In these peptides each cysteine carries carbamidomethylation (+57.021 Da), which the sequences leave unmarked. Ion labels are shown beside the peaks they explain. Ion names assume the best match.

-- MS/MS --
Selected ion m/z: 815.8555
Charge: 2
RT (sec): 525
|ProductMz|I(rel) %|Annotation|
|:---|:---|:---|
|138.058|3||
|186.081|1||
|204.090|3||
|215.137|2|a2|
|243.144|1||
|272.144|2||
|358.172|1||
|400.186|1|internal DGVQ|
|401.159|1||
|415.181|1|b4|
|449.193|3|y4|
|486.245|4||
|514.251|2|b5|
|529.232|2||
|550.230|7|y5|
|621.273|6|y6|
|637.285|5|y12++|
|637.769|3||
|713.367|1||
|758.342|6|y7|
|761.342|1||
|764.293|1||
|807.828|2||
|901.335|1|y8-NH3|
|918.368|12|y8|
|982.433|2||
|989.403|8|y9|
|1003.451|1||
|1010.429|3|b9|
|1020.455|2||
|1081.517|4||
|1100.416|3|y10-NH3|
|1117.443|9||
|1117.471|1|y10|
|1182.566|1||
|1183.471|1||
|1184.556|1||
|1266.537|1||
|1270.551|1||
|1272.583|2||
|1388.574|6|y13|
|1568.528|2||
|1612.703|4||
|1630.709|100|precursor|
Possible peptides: {"LEDGVQACHATGCGR": "very high"}
Modifications: only the fixed ones
Calculated monoisotopic mass: 1629.6988 Da
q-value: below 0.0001
Protein's organism: Homo sapiens
Order taken from the database: L1-E2, G12-R15

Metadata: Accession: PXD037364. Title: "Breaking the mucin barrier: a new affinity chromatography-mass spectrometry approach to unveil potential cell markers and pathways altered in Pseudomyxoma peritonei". Species listed for the study: Homo sapiens and Trypanosoma cruzi cruzi. The proteins underwent trypsin digestion. The experiment used TripleTOF 6600 as its mass spectrometer.